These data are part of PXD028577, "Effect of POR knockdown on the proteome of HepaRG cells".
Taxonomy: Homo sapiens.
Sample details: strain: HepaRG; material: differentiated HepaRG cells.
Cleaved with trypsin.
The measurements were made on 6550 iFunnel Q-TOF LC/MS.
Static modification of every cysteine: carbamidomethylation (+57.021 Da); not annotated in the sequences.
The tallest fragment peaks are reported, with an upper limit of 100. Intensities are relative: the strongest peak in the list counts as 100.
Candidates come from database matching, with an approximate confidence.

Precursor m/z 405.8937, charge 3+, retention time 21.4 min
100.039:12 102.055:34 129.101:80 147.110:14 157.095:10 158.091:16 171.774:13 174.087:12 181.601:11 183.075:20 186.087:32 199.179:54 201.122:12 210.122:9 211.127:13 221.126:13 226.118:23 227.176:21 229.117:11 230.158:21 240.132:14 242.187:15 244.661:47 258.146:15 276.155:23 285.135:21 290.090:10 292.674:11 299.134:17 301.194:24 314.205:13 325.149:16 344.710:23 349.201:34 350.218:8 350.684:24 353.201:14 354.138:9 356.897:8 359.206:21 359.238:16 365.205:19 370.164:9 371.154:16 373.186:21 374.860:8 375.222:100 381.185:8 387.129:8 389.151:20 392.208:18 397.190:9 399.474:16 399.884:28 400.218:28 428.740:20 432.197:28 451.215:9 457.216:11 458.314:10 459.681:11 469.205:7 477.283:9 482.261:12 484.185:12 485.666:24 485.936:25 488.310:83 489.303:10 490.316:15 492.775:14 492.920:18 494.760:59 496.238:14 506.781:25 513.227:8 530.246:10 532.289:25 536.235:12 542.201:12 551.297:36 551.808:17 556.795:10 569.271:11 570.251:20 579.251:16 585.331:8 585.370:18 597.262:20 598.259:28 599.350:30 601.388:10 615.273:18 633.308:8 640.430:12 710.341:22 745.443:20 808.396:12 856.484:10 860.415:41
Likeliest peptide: NAGVEGSLIVEK
P(correct): 90%
Other candidates: none
PTMs: none
Elemental formula: C52H90N14O19
Calculated monoisotopic mass: 1214.6507 Da
Protein match: 60 kDa heat shock protein, mitochondrial (HSPD1, P10809)
Organism: Homo sapiens
Precursor neutral mass: 1214.659 Da
Marked peaks: 102.055 (immonium E) | 129.101 (y1-H2O+) | 147.110 (y1+) | 158.091 (a2+) | 186.087 (b2+) | 244.661 (y4++) | 258.146 (y2-H2O+) | 276.155 (y2+) | 301.194 (y5++) | 314.205 (SLI internal) | 325.149 (b4-NH3+) | 344.710 (y6++) | 375.222 (y3+) | 399.884 (precursor-H2O+++) | 400.218 (precursor-NH3+++) | 428.740 (y8-H2O++) | 488.310 (y4+) | 506.781 (y10-H2O++) | 597.262 (b7-H2O+) | 601.388 (y5+) | 615.273 (b7+) | 710.341 (b8-H2O+) | 745.443 (y7+) | 856.484 (y8-H2O+)